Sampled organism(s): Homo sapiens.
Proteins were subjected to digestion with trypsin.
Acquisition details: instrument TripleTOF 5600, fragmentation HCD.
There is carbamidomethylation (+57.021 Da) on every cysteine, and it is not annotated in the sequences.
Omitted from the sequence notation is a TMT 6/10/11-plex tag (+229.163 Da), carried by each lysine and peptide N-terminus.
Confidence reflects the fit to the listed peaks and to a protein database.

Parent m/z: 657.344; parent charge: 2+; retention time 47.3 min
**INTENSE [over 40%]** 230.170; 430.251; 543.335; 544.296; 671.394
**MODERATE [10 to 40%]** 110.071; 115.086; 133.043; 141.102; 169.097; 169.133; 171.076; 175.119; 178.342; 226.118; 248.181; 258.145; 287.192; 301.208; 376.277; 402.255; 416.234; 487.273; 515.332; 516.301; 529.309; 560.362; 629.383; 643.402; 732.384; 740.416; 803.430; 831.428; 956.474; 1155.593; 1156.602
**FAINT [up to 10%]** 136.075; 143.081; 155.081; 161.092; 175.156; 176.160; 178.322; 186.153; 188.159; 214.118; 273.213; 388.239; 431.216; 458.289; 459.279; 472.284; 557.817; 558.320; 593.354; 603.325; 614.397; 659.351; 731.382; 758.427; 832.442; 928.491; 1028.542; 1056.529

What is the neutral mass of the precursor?
With 1.00728 as the proton mass, (m/z − 1.00728) × 2 = 1312.673 Da.

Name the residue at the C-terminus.
A, that is, alanine.

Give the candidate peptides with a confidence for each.
AELQCPQPAA
Confidence: 0.90

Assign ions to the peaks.
133.043 is Imm-C(cam), 143.081 is y2-H2O, 161.092 is y2, 230.170 is cleaved tag, 258.145 is y3, 273.213 is a1, 301.208 is b1, 402.255 is a2, 430.251 is b2, 543.335 is b3, 643.402 is a4, 671.394 is b4, 803.430 is a5, 831.428 is b5, 1028.542 is a7, 1056.529 is b7

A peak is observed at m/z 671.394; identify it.
m/z 671.394 is assigned as b4, that is, the first 4 residues (AELQ), charge 1+.